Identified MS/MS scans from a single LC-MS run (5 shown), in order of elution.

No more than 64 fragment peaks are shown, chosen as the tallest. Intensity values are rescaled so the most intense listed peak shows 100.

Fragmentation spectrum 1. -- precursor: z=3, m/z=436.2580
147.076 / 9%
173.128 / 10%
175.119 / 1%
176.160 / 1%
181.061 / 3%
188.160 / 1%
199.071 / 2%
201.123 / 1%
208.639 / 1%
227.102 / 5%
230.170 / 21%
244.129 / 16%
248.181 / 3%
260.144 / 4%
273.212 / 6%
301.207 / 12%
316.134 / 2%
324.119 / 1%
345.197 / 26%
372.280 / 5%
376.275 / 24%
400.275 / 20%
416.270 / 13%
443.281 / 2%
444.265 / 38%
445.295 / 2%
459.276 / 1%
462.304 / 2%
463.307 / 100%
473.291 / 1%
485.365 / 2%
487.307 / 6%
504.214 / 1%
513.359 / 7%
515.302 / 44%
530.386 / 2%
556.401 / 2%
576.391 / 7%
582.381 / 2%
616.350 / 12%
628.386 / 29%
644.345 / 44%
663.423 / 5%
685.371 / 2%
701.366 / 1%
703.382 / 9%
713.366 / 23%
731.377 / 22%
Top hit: (+229.16)-DVAESISK(+229.16) [0.99]
Assigned peaks:
147.076 / 9% (none)
173.128 / 10% (int(SI-CO))
175.119 / 1% (none)
176.160 / 1% (none)
181.061 / 3% (none)
188.160 / 1% (none)
199.071 / 2% (none)
201.123 / 1% (int(SI))
208.639 / 1% (none)
227.102 / 5% (none)
230.170 / 21% (cleaved tag)
244.129 / 16% (none)
248.181 / 3% (none)
260.144 / 4% (none)
273.212 / 6% (none)
301.207 / 12% (none)
316.134 / 2% (none)
324.119 / 1% (none)
345.197 / 26% (b1)
372.280 / 5% (none)
376.275 / 24% (y1)
400.275 / 20% (none)
416.270 / 13% (a2)
443.281 / 2% (none)
444.265 / 38% (b2)
445.295 / 2% (y2-H2O)
459.276 / 1% (none)
462.304 / 2% (none)
463.307 / 100% (y2)
473.291 / 1% (none)
485.365 / 2% (none)
487.307 / 6% (a3)
504.214 / 1% (none)
513.359 / 7% (none)
515.302 / 44% (b3)
530.386 / 2% (none)
556.401 / 2% (none)
576.391 / 7% (y3)
582.381 / 2% (none)
616.350 / 12% (a4)
628.386 / 29% (none)
644.345 / 44% (b4)
663.423 / 5% (y4)
685.371 / 2% (none)
701.366 / 1% (none)
703.382 / 9% (a5)
713.366 / 23% (b5-H2O)
731.377 / 22% (b5)

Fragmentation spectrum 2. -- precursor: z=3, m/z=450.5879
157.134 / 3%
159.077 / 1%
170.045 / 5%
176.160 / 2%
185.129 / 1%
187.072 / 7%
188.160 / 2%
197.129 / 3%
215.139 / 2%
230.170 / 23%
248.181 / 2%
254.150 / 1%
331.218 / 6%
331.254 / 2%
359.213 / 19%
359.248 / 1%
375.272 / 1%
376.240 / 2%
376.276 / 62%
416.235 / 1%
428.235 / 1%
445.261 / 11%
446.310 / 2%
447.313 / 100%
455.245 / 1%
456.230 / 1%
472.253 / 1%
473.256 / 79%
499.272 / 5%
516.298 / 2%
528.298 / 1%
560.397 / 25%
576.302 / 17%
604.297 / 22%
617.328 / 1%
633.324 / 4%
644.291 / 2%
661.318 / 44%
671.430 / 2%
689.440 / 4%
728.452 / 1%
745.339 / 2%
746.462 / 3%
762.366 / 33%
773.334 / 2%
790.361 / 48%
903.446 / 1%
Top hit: (+229.16)-ENMGELAK(+229.16) [0.99]
Assigned peaks:
157.134 / 3% (int(LA-CO))
159.077 / 1% (int(GE-CO))
170.045 / 5% (none)
176.160 / 2% (none)
185.129 / 1% (int(LA))
187.072 / 7% (int(GE))
188.160 / 2% (none)
197.129 / 3% (none)
215.139 / 2% (none)
230.170 / 23% (cleaved tag)
248.181 / 2% (none)
254.150 / 1% (none)
331.218 / 6% (a1)
331.254 / 2% (none)
359.213 / 19% (b1)
359.248 / 1% (y1-NH3)
375.272 / 1% (none)
376.240 / 2% (none)
376.276 / 62% (y1)
416.235 / 1% (none)
428.235 / 1% (none)
445.261 / 11% (a2)
446.310 / 2% (none)
447.313 / 100% (y2)
455.245 / 1% (b2-H2O)
456.230 / 1% (b2-NH3)
472.253 / 1% (none)
473.256 / 79% (b2)
499.272 / 5% (none)
516.298 / 2% (none)
528.298 / 1% (none)
560.397 / 25% (y3)
576.302 / 17% (a3)
604.297 / 22% (b3)
617.328 / 1% (none)
633.324 / 4% (a4)
644.291 / 2% (b4-NH3)
661.318 / 44% (b4)
671.430 / 2% (y4-H2O)
689.440 / 4% (y4)
728.452 / 1% (y5-H2O)
745.339 / 2% (none)
746.462 / 3% (y5)
762.366 / 33% (a5)
773.334 / 2% (b5-NH3)
790.361 / 48% (b5)
903.446 / 1% (b6)

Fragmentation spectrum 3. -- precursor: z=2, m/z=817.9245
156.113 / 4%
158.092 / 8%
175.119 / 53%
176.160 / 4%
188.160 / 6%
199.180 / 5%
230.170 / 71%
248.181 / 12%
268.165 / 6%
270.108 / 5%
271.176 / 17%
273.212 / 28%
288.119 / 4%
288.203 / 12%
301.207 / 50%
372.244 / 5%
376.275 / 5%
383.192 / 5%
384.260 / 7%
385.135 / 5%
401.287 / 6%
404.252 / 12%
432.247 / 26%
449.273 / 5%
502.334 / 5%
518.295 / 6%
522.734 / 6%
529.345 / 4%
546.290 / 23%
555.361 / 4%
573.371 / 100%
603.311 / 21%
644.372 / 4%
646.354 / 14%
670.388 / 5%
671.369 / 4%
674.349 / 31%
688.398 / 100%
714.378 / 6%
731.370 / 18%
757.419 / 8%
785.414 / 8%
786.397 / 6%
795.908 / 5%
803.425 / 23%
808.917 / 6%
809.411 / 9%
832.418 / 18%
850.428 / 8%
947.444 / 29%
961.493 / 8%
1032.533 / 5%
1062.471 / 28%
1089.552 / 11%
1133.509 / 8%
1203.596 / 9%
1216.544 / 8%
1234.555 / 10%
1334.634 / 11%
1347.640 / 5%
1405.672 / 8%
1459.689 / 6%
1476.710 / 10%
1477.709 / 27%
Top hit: (+229.16)-AMNGAGTDDATLIR [0.99]
Assigned peaks:
156.113 / 4% (none)
158.092 / 8% (y1-NH3)
175.119 / 53% (y1)
176.160 / 4% (none)
188.160 / 6% (none)
199.180 / 5% (none)
230.170 / 71% (cleaved tag)
248.181 / 12% (none)
268.165 / 6% (none)
270.108 / 5% (int(DAT-H2O))
271.176 / 17% (y2-NH3)
273.212 / 28% (a1)
288.119 / 4% (int(DAT))
288.203 / 12% (y2)
301.207 / 50% (b1)
372.244 / 5% (none)
376.275 / 5% (none)
383.192 / 5% (none)
384.260 / 7% (y3-NH3)
385.135 / 5% (none)
401.287 / 6% (y3)
404.252 / 12% (a2)
432.247 / 26% (b2)
449.273 / 5% (none)
502.334 / 5% (y4)
518.295 / 6% (a3)
522.734 / 6% (none)
529.345 / 4% (none)
546.290 / 23% (b3)
555.361 / 4% (y5-H2O)
573.371 / 100% (y5)
603.311 / 21% (b4)
644.372 / 4% (none)
646.354 / 14% (a5)
670.388 / 5% (y6-H2O)
671.369 / 4% (y6-NH3)
674.349 / 31% (b5)
688.398 / 100% (y6)
714.378 / 6% (none)
731.370 / 18% (b6)
757.419 / 8% (none)
785.414 / 8% (y7-H2O)
786.397 / 6% (y7-NH3)
795.908 / 5% (none)
803.425 / 23% (y7)
808.917 / 6% (p-H2O++)
809.411 / 9% (p-NH3++)
832.418 / 18% (b7)
850.428 / 8% (none)
947.444 / 29% (b8)
961.493 / 8% (y9)
1032.533 / 5% (y10)
1062.471 / 28% (b9)
1089.552 / 11% (y11)
1133.509 / 8% (b10)
1203.596 / 9% (y12)
1216.544 / 8% (b11-H2O)
1234.555 / 10% (b11)
1334.634 / 11% (y13)
1347.640 / 5% (b12)
1405.672 / 8% (none)
1459.689 / 6% (none)
1476.710 / 10% (none)
1477.709 / 27% (none)

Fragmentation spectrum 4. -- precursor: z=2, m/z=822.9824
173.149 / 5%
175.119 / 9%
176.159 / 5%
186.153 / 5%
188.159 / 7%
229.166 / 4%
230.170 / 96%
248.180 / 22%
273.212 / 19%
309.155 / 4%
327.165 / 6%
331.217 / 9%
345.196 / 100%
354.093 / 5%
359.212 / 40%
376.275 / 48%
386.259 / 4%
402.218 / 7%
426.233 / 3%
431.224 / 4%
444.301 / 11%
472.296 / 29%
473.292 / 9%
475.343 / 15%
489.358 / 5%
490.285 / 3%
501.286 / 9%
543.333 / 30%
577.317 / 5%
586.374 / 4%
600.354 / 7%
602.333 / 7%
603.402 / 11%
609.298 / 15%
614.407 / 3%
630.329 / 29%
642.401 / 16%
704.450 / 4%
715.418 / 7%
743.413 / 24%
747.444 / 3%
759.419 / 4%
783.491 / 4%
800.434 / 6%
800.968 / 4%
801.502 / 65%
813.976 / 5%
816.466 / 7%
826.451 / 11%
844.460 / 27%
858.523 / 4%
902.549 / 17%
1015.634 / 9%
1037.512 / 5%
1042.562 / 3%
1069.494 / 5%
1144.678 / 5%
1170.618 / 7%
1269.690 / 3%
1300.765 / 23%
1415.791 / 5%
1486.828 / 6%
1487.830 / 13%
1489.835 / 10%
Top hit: (+229.16)-DGVELTPTQVK(+229.16) [0.99]
Assigned peaks:
173.149 / 5% (none)
175.119 / 9% (none)
176.159 / 5% (none)
186.153 / 5% (none)
188.159 / 7% (none)
229.166 / 4% (none)
230.170 / 96% (cleaved tag)
248.180 / 22% (none)
273.212 / 19% (none)
309.155 / 4% (int(PTQ-H2O))
327.165 / 6% (int(PTQ))
331.217 / 9% (none)
345.196 / 100% (b1)
354.093 / 5% (none)
359.212 / 40% (none)
376.275 / 48% (y1)
386.259 / 4% (none)
402.218 / 7% (b2)
426.233 / 3% (int(PTQV))
431.224 / 4% (none)
444.301 / 11% (none)
472.296 / 29% (none)
473.292 / 9% (a3)
475.343 / 15% (y2)
489.358 / 5% (none)
490.285 / 3% (none)
501.286 / 9% (b3)
543.333 / 30% (none)
577.317 / 5% (none)
586.374 / 4% (y3-NH3)
600.354 / 7% (none)
602.333 / 7% (a4)
603.402 / 11% (y3)
609.298 / 15% (none)
614.407 / 3% (none)
630.329 / 29% (b4)
642.401 / 16% (none)
704.450 / 4% (y4)
715.418 / 7% (a5)
743.413 / 24% (b5)
747.444 / 3% (none)
759.419 / 4% (none)
783.491 / 4% (y5-H2O)
800.434 / 6% (none)
800.968 / 4% (none)
801.502 / 65% (y5)
813.976 / 5% (p-H2O++)
816.466 / 7% (a6)
826.451 / 11% (b6-H2O)
844.460 / 27% (b6)
858.523 / 4% (none)
902.549 / 17% (y6)
1015.634 / 9% (y7)
1037.512 / 5% (none)
1042.562 / 3% (b8)
1069.494 / 5% (none)
1144.678 / 5% (y8)
1170.618 / 7% (b9)
1269.690 / 3% (b10)
1300.765 / 23% (y10)
1415.791 / 5% (none)
1486.828 / 6% (none)
1487.830 / 13% (none)
1489.835 / 10% (none)

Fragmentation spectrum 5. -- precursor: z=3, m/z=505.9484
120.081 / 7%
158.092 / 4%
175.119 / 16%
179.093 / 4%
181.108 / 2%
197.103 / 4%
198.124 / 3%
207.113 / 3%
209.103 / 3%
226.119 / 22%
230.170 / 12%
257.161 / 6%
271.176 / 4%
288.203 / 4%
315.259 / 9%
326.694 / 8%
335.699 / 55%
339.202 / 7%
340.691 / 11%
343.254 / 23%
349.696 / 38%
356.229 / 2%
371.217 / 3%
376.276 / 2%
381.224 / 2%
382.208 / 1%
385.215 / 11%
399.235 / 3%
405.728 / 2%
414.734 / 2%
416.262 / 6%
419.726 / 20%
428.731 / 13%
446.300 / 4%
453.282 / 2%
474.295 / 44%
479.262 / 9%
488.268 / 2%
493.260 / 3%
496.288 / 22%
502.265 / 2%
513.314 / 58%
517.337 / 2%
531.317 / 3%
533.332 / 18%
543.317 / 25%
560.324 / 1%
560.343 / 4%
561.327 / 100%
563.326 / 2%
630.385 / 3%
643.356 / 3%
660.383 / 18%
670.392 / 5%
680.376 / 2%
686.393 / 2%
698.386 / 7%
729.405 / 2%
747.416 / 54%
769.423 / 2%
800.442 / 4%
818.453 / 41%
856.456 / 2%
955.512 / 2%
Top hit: (+229.16)-IMSHASFPQLR [0.99]
Assigned peaks:
120.081 / 7% (imm. F)
158.092 / 4% (y1-NH3)
175.119 / 16% (y1)
179.093 / 4% (none)
181.108 / 2% (int(HA-CO))
197.103 / 4% (none)
198.124 / 3% (int(PQ-CO))
207.113 / 3% (none)
209.103 / 3% (int(HA))
226.119 / 22% (int(PQ))
230.170 / 12% (cleaved tag)
257.161 / 6% (y4++)
271.176 / 4% (y2-NH3)
288.203 / 4% (y2)
315.259 / 9% (a1)
326.694 / 8% (none)
335.699 / 55% (none)
339.202 / 7% (int(PQL))
340.691 / 11% (b4-H2O++)
343.254 / 23% (b1)
349.696 / 38% (b4++)
356.229 / 2% (none)
371.217 / 3% (none)
376.276 / 2% (none)
381.224 / 2% (none)
382.208 / 1% (none)
385.215 / 11% (b5++)
399.235 / 3% (y3-NH3)
405.728 / 2% (none)
414.734 / 2% (none)
416.262 / 6% (y3)
419.726 / 20% (b6-H2O++)
428.731 / 13% (b6++)
446.300 / 4% (a2)
453.282 / 2% (none)
474.295 / 44% (b2)
479.262 / 9% (none)
488.268 / 2% (none)
493.260 / 3% (b7-H2O++)
496.288 / 22% (y4-NH3)
502.265 / 2% (b7++)
513.314 / 58% (y4)
517.337 / 2% (none)
531.317 / 3% (none)
533.332 / 18% (a3)
543.317 / 25% (b3-H2O)
560.324 / 1% (none)
560.343 / 4% (none)
561.327 / 100% (b3)
563.326 / 2% (none)
630.385 / 3% (none)
643.356 / 3% (y5-NH3)
660.383 / 18% (y5)
670.392 / 5% (a4)
680.376 / 2% (b4-H2O)
686.393 / 2% (none)
698.386 / 7% (b4)
729.405 / 2% (y6-H2O)
747.416 / 54% (y6)
769.423 / 2% (b5)
800.442 / 4% (y7-H2O)
818.453 / 41% (y7)
856.456 / 2% (b6)
955.512 / 2% (y8)

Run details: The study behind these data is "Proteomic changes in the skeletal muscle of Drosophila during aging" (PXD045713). The sample originates from Drosophila melanogaster. Sample conditions: run type: fraction series; strain: w1118; material: thorax (skeletal muscle), male; mixed conditions: age 1 week and 8 weeks; fraction: 9. Digestion protease: trypsin. Instrument and fragmentation method: Orbitrap Fusion, HCD.